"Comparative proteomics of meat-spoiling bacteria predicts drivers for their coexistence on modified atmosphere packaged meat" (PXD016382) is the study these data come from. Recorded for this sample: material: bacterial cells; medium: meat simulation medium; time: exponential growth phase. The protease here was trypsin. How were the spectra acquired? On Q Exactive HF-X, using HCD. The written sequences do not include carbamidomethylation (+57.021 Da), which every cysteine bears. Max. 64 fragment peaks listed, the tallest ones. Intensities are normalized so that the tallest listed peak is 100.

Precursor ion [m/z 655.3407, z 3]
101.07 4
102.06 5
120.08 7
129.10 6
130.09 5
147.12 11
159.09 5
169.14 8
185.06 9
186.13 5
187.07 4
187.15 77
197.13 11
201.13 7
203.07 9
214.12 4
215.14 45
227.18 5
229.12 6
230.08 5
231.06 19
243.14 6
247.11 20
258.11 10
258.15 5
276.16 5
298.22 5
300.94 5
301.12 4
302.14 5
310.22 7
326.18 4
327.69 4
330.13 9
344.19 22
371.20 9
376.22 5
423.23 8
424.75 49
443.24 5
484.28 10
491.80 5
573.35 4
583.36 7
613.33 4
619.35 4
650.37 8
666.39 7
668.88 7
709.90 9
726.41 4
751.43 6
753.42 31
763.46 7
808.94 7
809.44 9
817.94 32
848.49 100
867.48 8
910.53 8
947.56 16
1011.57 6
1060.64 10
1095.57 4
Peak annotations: immonium E = 102.06, immonium F = 120.08, y1-H2O = 129.10, y1-NH3 = 130.09, y1 = 147.12, immonium W = 159.09, a2 = 203.07, b2 = 231.06, y2-H2O = 258.15, y2 = 276.16, a3 = 302.14, b3 = 330.13, y3 = 423.23, y10(2+) = 573.35, y11(2+) = 666.39, y12(2+) = 709.90, y13(2+) = 753.42, y14-H2O(2+) = 808.94, y14-H2O(2+) M+1 = 809.44, y14(2+) = 817.94, y15(2+) = 867.48
Proposed peptide: DDVESSWSGVRPLIFEK [very strong]
Modifications: none; Molecular formula: C88H134N22O29; Calculated monoisotopic mass: 1962.9687 Da; Precursor error: +16.1 ppm; Bond coverage: 9 of 16; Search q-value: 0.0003